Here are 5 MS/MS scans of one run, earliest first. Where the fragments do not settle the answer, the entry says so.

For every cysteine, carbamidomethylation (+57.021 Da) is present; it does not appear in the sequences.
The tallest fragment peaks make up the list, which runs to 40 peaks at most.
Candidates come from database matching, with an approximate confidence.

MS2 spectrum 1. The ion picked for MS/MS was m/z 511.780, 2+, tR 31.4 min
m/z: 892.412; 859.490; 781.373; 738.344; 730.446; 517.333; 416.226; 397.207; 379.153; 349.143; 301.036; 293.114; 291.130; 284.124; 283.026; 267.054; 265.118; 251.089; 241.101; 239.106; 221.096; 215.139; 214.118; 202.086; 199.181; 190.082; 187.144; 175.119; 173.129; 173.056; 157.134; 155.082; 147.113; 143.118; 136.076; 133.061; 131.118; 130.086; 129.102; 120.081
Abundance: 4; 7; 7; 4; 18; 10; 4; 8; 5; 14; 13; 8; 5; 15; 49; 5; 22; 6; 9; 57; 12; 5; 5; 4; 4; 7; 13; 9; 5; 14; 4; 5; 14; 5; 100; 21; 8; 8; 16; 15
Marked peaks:
147.113,y1 +K
517.333,y5
730.446,y7 +NV
859.490,y8 +E
293.114,b2 +YE
129.102,y1-18
130.086,y1-17
265.118,a2
136.076,imm Y
Best candidate: YENVTGLVK
Posterior probability: 80%

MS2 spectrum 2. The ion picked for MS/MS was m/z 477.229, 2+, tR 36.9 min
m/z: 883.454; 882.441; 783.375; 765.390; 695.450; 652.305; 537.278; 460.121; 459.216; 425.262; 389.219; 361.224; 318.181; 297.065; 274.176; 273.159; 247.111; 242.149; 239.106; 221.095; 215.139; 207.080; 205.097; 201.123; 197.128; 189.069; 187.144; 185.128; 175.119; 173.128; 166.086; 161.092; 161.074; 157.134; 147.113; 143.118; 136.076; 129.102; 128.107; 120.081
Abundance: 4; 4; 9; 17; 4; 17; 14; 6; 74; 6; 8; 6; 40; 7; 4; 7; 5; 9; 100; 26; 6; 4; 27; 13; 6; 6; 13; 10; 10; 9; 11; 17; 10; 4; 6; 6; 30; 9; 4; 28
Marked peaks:
175.119,y1 +R
537.278,y4 +QSF
652.305,y5 +D
765.390,y6 +L
189.069,b2 +GM
161.074,a2
120.081,imm F
Best candidate: GMLDQSFR
Posterior probability: 80%

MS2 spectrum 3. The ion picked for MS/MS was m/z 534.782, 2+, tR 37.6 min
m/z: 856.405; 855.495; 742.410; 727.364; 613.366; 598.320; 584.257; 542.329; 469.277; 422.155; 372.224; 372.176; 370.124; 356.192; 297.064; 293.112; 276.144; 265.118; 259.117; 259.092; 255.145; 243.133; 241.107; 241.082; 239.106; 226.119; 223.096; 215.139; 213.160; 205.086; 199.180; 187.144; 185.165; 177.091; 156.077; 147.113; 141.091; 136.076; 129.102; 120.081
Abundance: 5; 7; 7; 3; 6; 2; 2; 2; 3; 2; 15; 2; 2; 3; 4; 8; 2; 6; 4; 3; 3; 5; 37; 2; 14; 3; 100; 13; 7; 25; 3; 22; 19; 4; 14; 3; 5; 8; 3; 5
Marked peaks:
156.077,y1 +H
255.145,y2 +V
356.192,y3 +T
469.277,y4 +L
598.320,y5 +E
727.364,y6 +E
856.405,y7 +E
213.160,b2 +VL
185.165,a2
Best candidate: VLEEELTVH
Posterior probability: 98%

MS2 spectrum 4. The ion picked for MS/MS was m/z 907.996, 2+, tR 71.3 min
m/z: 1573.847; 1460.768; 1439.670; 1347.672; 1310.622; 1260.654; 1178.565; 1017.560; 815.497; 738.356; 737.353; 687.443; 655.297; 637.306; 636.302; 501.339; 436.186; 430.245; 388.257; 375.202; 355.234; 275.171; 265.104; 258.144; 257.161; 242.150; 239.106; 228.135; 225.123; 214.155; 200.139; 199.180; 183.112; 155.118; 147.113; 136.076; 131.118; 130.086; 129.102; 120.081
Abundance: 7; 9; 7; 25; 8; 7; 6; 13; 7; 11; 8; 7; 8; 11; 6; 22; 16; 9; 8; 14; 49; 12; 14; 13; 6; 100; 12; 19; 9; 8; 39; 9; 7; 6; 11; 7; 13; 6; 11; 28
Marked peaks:
147.113,y1 +K
275.171,y2 +Q
388.257,y3 +I
501.339,y4 +L
687.443,y6 +SV
815.497,y7 +Q
1017.560,y9 +SD
1260.654,y11 +DQ
1347.672,y12 +S
1460.768,y13 +L
1573.847,y14 +L
242.150,b2 +IQ
355.234,b3 +L
129.102,y1-18
130.086,y1-17
257.161,y2-18
258.144,y2-17
225.123,b2-17
214.155,a2
Best candidate: IQLLSDQSDQSVLIQK
Posterior probability: 99%

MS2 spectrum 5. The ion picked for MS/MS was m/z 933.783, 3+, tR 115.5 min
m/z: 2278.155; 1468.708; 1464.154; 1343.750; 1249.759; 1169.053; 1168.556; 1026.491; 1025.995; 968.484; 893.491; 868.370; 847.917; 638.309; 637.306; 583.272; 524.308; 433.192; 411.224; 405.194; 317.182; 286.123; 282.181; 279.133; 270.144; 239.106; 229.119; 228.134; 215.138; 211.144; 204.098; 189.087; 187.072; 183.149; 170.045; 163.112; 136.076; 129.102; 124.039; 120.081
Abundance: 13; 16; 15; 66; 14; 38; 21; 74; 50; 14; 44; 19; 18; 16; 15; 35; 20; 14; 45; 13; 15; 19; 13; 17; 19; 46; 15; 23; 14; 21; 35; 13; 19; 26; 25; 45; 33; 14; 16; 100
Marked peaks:
204.098,y2 +NA
317.182,y3 +L
189.087,b2 +ST
968.484,b9
1468.708,b13
1025.995,b18^2+
1168.556,b21^2+ +PMG
187.072,y2-17
270.144,b3-18
286.123,int PMG
433.192,int PMGF
583.272,int PQLED
120.081,imm F
136.076,imm Y
1026.491,b18^2+ iso1
1169.053,b21^2+ iso1
Best candidate: STVSILDDHISHYPQLEDPMGFLNA
Posterior probability: 90%

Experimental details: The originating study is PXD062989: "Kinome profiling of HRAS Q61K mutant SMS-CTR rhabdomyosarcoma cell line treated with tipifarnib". Biological source: Homo sapiens. Study of adaptive kinome responses to the farnesyltransferase inhibitor tipifarnib in an HRAS Q61K mutant fusion-negative rhabdomyosarcoma cell line. Cells were exposed to 100 nM tipifarnib for 24 or 48 hours, and active kinases were captured by multiplexed kinase inhibitor beads for LC-MS profiling. Sample details: strain: SMS-CTR; material: rhabdomyosarcoma cell line; genotype: HRAS Q61K mutant; extract: multiplexed kinase inhibitor bead enrichment. Protein cleavage by trypsin. The peptide ions were fragmented by HCD; the mass spectrometer was Q Exactive HF.